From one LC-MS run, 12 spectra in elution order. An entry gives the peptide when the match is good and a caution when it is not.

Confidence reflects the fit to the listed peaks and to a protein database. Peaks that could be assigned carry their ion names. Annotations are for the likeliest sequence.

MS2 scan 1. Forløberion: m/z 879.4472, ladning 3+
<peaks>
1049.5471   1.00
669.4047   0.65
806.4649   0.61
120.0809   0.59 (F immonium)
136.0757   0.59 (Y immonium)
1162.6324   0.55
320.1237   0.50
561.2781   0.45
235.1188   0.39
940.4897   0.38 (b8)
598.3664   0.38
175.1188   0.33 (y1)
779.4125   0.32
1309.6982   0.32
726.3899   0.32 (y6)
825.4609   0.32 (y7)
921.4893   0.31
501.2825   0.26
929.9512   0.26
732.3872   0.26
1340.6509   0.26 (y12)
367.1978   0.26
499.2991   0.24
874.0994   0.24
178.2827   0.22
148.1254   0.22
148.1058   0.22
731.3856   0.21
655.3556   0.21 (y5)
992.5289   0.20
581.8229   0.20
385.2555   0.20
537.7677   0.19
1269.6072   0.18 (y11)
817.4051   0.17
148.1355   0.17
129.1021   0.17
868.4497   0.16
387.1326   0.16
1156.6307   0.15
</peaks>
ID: IQAVDRQEDKLADDVDVAIFYGR
Reliability: 90%

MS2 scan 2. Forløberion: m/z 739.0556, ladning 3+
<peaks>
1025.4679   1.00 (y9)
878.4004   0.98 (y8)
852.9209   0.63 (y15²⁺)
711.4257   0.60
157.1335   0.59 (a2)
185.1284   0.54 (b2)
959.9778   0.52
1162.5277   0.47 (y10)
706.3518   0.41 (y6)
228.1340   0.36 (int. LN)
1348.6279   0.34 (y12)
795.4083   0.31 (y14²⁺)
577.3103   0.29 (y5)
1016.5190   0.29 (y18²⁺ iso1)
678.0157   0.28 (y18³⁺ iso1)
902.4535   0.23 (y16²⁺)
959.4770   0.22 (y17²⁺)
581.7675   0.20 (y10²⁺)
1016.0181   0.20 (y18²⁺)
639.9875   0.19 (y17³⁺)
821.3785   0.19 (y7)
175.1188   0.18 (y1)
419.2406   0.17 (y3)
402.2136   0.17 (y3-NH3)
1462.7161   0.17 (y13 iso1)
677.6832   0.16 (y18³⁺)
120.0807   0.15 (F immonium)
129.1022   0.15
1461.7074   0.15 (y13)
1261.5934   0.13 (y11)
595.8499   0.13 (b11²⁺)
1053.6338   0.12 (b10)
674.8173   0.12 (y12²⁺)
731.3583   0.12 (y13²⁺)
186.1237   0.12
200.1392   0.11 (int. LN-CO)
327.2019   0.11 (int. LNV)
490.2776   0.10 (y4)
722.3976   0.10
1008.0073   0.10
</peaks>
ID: ALLNVDKLSVHFGDESAPFR
Reliability: 99%

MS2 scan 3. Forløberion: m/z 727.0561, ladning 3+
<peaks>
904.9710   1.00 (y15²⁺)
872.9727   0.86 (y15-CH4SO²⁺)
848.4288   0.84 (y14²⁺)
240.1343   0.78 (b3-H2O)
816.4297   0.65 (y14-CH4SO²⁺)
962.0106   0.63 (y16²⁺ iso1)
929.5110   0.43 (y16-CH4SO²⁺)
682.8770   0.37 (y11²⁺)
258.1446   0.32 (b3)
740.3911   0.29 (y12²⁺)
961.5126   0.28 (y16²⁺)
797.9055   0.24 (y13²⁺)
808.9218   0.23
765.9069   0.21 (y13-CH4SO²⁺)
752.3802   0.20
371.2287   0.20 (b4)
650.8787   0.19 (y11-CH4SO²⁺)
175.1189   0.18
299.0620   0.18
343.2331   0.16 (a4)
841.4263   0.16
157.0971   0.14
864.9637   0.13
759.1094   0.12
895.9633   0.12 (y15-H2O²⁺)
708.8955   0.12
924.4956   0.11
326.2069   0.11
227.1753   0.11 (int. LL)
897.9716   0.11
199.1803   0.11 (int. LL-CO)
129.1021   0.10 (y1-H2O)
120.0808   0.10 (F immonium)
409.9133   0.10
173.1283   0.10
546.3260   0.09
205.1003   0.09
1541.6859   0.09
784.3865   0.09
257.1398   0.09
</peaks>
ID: GSLLLTDDAREVFQM(ox)ALRK
Reliability: 90%

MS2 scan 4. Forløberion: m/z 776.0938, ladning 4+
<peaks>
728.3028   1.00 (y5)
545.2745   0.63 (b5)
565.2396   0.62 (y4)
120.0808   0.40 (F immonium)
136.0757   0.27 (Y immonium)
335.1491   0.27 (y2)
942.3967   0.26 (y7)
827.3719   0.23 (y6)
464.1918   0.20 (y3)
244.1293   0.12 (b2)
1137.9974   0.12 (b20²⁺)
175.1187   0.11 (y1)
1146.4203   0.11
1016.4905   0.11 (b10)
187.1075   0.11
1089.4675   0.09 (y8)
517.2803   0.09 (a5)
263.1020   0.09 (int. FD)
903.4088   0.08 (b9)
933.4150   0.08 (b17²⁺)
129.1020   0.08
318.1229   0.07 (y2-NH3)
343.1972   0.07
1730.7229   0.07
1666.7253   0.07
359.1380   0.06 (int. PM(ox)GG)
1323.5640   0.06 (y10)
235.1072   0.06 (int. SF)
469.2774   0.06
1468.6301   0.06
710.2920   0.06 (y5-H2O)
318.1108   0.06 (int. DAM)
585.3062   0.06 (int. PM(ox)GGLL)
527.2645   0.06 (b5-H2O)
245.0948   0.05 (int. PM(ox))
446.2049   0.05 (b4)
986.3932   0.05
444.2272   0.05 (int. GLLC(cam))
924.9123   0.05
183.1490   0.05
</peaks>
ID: KDAMVPM(ox)GGLLC(cam)MKDDSFFDVYTEC(cam)R
Reliability: 98%

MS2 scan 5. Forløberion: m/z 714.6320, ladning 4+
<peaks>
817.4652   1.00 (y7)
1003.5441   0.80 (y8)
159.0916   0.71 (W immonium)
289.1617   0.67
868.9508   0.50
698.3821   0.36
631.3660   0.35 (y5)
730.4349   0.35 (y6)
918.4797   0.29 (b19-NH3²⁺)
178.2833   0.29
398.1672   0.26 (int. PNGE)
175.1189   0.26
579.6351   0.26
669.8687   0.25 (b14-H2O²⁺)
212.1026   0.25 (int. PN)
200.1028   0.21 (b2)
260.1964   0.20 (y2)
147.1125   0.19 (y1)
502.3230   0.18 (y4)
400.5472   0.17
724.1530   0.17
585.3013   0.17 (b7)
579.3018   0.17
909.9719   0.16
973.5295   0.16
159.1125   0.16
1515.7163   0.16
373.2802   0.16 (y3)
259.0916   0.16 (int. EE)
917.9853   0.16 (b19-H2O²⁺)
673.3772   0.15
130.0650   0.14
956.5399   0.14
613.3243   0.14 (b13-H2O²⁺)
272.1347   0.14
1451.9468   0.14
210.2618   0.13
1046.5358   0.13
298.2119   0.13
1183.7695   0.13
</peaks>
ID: QAGATGVVTALHHIPNGEVWSVEEILK
Reliability: 90%

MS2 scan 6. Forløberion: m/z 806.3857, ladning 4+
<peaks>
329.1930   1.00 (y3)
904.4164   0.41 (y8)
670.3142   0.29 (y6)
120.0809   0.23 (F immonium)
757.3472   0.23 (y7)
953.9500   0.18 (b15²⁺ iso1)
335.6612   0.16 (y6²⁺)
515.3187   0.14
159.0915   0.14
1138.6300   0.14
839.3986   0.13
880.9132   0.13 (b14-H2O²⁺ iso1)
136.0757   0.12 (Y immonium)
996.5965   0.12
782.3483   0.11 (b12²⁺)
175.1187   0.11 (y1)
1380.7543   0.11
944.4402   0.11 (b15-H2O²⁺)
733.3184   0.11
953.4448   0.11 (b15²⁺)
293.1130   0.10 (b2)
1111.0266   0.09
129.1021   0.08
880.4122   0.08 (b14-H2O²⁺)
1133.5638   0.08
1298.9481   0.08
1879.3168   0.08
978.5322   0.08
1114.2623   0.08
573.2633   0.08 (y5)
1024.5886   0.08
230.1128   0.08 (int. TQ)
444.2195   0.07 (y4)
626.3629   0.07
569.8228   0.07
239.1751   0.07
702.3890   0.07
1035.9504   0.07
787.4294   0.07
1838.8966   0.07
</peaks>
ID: EYYEKDEELHQVLTQIGSGVFSPEDPGR
Reliability: 90%

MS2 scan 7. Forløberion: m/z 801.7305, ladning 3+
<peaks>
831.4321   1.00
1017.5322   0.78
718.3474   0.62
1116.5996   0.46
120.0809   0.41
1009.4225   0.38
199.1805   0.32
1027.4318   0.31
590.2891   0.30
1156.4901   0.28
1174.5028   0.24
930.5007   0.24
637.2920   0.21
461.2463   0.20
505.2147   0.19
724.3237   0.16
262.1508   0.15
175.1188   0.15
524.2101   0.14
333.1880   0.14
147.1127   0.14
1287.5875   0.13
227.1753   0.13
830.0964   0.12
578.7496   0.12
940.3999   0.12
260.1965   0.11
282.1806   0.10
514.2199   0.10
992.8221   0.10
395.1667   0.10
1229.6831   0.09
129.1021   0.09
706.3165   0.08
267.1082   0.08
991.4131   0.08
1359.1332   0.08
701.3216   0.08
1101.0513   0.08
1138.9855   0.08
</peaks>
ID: none found

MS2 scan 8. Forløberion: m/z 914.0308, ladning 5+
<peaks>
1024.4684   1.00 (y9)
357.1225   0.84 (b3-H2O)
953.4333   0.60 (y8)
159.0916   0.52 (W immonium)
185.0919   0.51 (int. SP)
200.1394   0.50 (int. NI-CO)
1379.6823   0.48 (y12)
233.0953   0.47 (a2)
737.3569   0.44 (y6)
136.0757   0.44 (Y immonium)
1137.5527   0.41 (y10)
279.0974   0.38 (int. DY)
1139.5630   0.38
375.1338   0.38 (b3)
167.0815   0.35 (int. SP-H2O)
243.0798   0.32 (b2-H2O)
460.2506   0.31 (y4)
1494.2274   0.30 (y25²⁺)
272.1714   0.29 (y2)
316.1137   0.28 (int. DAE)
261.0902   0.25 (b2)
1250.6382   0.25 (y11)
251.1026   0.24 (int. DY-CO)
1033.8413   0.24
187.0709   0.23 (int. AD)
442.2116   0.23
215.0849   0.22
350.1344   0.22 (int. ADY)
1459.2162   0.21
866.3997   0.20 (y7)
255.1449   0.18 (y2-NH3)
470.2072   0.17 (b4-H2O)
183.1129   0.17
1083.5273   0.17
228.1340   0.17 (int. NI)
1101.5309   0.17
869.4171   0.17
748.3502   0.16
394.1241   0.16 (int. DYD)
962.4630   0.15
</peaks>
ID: EMNIADYDAELWQAMEQEKVRQEEHIELIASENYTSPR
Reliability: 90%

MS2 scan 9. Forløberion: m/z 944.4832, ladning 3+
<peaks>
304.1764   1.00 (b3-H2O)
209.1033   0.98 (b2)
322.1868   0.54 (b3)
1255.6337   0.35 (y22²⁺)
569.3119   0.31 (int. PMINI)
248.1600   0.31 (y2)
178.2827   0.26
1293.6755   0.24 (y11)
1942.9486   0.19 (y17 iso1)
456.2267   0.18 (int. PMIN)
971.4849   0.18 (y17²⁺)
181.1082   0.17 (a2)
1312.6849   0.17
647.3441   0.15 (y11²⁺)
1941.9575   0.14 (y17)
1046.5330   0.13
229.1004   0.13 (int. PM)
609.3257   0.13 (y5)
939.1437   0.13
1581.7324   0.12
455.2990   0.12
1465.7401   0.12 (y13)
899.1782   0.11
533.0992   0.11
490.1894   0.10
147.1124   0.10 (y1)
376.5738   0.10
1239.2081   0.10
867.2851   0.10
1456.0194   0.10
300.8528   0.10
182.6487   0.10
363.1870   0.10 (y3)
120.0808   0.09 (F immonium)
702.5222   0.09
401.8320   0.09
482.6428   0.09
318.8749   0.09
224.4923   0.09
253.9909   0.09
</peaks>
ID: HALPMINILTFDGDIRESAQVFDTK
Reliability: 90%

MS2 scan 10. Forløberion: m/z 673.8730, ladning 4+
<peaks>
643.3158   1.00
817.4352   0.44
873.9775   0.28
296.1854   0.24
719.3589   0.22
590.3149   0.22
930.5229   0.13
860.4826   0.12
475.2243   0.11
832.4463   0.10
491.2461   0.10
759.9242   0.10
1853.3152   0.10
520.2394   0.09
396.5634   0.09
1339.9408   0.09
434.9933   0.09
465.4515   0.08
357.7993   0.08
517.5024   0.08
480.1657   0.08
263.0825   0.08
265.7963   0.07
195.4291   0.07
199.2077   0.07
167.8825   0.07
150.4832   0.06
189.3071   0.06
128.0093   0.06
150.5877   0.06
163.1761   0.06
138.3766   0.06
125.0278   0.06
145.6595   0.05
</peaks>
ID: unknown

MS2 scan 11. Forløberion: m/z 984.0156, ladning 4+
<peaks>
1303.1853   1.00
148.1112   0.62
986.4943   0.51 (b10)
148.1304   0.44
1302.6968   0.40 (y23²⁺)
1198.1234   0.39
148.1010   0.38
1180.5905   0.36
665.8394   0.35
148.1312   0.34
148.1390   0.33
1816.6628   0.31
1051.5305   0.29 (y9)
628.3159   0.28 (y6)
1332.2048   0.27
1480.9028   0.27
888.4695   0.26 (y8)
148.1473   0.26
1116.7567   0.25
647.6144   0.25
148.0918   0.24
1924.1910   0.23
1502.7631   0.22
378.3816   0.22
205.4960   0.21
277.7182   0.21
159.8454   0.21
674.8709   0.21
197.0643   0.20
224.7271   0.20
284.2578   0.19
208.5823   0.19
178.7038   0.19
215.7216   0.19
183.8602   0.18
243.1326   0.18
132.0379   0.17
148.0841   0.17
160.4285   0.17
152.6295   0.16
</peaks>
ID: GLM(ox)AKPDGSIIETPITANFREGLNVLQYFISTHGAR
Reliability: 60%

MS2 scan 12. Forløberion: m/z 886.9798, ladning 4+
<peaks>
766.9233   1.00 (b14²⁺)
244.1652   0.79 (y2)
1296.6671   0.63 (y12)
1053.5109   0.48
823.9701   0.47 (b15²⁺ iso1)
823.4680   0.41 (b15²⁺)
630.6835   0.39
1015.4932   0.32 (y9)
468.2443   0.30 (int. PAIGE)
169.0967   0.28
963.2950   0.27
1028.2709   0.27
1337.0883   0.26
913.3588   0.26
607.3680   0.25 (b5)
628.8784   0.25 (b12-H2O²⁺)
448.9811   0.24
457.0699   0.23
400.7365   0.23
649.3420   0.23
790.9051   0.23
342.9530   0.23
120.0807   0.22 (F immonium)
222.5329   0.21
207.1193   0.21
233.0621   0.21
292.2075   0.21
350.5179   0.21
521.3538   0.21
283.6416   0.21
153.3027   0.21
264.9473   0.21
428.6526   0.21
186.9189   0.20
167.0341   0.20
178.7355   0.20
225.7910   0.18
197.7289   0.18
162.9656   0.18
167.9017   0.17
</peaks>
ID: SLLRHPLAVSSLEELANGTFLPAIGEIDELDPK
Reliability: 60%

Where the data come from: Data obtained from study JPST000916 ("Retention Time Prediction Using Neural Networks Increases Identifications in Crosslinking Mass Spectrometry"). The sample originates from Escherichia coli. E. coli K-12 lysate SEC-fractionated, crosslinked with DSS, pooled, reduced/alkylated, LysC/trypsin digested, SCX and hSAX fractionated; nano-RP C18 50 cm LC, Q Exactive HF (or Fusion Lumos), top10 stepped-HCD, precursors z=3-6. The sample: material: Fanconi anaemia monoubiquitin ligase complex; extract: SCX fractionation; fraction: SCX 17. The digest was prepared with trypsin.